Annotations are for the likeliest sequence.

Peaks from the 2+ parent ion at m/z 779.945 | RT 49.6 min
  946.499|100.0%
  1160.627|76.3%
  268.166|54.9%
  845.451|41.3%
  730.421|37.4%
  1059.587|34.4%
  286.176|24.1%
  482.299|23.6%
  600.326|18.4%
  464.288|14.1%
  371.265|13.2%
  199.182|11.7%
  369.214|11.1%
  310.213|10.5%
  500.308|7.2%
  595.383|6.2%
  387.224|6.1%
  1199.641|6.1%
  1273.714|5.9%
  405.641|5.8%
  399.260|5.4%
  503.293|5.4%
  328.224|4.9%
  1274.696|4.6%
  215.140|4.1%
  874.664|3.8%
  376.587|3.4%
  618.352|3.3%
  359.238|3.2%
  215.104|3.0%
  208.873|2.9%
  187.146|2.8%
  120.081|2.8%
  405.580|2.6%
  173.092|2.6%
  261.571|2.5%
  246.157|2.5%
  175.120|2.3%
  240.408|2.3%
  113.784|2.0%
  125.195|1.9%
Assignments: 175.120 y1 | 246.157 y2 | 359.238 y3 | 503.293 y5 | 730.421 y7 | 845.451 y8 | 946.499 y9 | 1059.587 y10 | 1160.627 y11 | 1273.714 y12 | 173.092 b2 | 286.176 b3 | 399.260 b4 | 500.308 b5 | 268.166 b3-H2O | 482.299 b5-H2O | 595.383 b6-H2O | 371.265 a4 | 187.146 int(TL-CO) | 215.140 int(TL) | 310.213 int(TLI-H2O) | 328.224 int(TLI)
Sequence: ATLITITN[+0.9840]NIGSIAR
Est. probability: 98%
Elemental formula: C67H119N19O23; Monoisotopic mass: 1557.8726 Da; Explained intensity: 81%; Backbone bonds with an ion: 11 of 14; From protein: Pantothenate kinase 2, mitochondrial (PANK2, Q9BZ23); Position in protein: 492-506; Observed mass: 1557.875 Da; Order not shown by the fragments: A1-T2, N9-I10, G11-S12

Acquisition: Sampled organism(s): Homo sapiens. Proteins were proteolysed with trypsin. Peptides were fragmented with HCD.